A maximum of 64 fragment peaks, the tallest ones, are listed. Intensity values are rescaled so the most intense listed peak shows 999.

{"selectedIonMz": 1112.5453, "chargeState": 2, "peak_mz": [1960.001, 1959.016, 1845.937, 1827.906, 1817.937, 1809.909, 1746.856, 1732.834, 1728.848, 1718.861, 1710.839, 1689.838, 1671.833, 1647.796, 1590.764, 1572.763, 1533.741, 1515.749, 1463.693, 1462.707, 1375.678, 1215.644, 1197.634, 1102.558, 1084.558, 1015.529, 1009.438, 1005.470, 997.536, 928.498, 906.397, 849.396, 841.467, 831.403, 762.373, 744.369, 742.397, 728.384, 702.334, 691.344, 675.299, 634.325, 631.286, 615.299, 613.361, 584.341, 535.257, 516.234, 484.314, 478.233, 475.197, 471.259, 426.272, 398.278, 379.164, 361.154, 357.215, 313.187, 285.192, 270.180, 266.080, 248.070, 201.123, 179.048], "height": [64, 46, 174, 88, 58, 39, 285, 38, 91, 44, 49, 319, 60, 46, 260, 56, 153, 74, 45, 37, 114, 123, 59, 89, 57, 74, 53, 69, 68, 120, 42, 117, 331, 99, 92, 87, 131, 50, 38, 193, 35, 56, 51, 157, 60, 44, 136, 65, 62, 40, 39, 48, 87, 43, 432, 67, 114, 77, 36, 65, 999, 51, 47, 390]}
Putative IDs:
  ILKEEEVSSSLC[+57.0215]SAGVGVISC[+57.0215] (confidence 0.99)
PTMs: carbamidomethylation on C12 and carbamidomethylation on C21; Molecular formula: C92H158N24O35S2; Theoretical neutral mass: 2223.0763 Da; Share of listed intensity explained: 82%; Bonds covered: 17 of 20; Neutral mass: 2223.076 Da; Termini: one end was not made by the enzyme; Order not shown by the fragments: I1-E4
Fragment annotation: 179.048 y1 | 201.123 internal SL | 248.070 y2-H2O | 266.080 y2 | 270.180 internal GVI | 313.187 internal GVGV | 357.215 internal GVIS | 361.154 y3-H2O | 379.164 y3 | 478.233 y4 | 484.314 b4 | 535.257 y5 | 613.361 b5 | 634.325 y6 | 691.344 y7 | 742.397 b6 | 744.369 y8-H2O | 762.373 y8 | 831.403 y9-H2O | 841.467 b7 | 928.498 b8 | 1009.438 y10 | 1015.529 b9 | 1084.558 b10-H2O | 1102.558 b10 | 1197.634 b11-H2O | 1215.644 b11 | 1375.678 b12 | 1462.707 b13 | 1515.749 b14-H2O | 1533.741 b14 | 1572.763 b15-H2O | 1590.764 b15 | 1671.833 b16-H2O | 1689.838 b16 | 1718.861 a17 | 1728.848 b17-H2O | 1746.856 b17 | 1817.937 a18 | 1827.906 b18-H2O | 1845.937 b18 | 1959.016 b19

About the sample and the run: Material from Arabidopsis thaliana was analysed. Proximity labeling (TurboID) was used to identify proteins near the glutaredoxin-like protein ROXY9/CEPD in Arabidopsis roots, to understand how CEPDs activate nitrogen starvation response genes through TGA1/TGA4 transcription factors. Roots from UBQ10:HA2-TurboID-ROXY9 lines (cepd quadruple mutant background) and a UBQ10:HA2-TurboID control line, grown under full-nutrition or full-to-low nitrogen transfer regimes, were biotin-labeled in 4 independent experiments. Roots labeled with 150 µM biotin for 1 h; streptavidin bead enrichment of biotinylated proteins, SDS-PAGE in-gel trypsin digest, C18 StageTip cleanup; nanoLC-MS/MS on Q Exactive HF, DDA top10 HCD. The sample: strain: Col-0; material: root; treatment: biotin 150 µM, 1 h; extract: streptavidin pull-down of biotinylated proteins. Enzyme: trypsin. The data come from Q Exactive HF. These are deconvoluted peaks, so an ion of higher charge, the precursor included, can appear at its 1+ m/z.